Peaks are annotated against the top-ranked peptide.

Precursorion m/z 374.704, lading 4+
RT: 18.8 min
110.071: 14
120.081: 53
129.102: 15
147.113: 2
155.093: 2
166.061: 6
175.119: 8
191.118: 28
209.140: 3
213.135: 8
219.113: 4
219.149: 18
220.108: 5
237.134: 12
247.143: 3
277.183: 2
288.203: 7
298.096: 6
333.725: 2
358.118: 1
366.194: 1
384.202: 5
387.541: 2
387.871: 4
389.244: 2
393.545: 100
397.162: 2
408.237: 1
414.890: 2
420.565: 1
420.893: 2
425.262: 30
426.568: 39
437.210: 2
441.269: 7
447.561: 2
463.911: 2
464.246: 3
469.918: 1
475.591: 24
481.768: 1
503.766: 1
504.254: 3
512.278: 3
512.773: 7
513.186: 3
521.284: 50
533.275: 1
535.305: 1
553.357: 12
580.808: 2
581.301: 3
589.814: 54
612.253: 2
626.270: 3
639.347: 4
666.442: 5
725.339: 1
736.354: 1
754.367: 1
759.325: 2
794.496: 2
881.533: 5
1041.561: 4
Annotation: y1+ +R 175.119 | y2+ +L 288.203 | y3+ +H 425.262 | y3++ 213.135 | y4+ +K 553.357 | y4++ 277.183 | y5+ +L 666.442 | y5++ 333.725 | y6+ +Q 794.496 | y7+ +S 881.533 | y7++ 441.269 | y8+ +C(+57.02) 1041.561 | y8++ 521.284 | y9++ +H 589.814 | y9+++ 393.545 | y10++ +V 639.347 | y10+++ 426.568 | y11+++ +F 475.591 | b2+ +AF 219.113 | y3-NH3+ 408.237 | y6-NH3++ 389.244 | y8-H2O++ 512.278 | y8-NH3++ 512.773 | y9-H2O++ 580.808 | y9-NH3++ 581.301 | a2+ 191.118 | internal VH-CO 209.140 | internal FV-CO 219.149 | internal VH 237.134 | internal FV 247.143 | internal HC(+57.02) 298.096 | internal FVH 384.202 | internal VHC(+57.02) 397.162 | internal HC(+57.02)SQ 513.186 | Imm-H 110.071 | Imm-F 120.081
Possible identities:
1. AFVHC(+57.02)SQLKHLR: confident, 99%
Modified residues: carbamidomethylation on C5 | Formula: C66H106N22O16S | Calculated monoisotopic mass: 1494.7878 Da | Share of listed intensity explained: 88% | Bonds covered: 11 of 11 | Order not fixed by the main ion series: none

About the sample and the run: Sample conditions: run type: standard. Frag. method: HCD. No biological sample was used; the peptides were synthesised.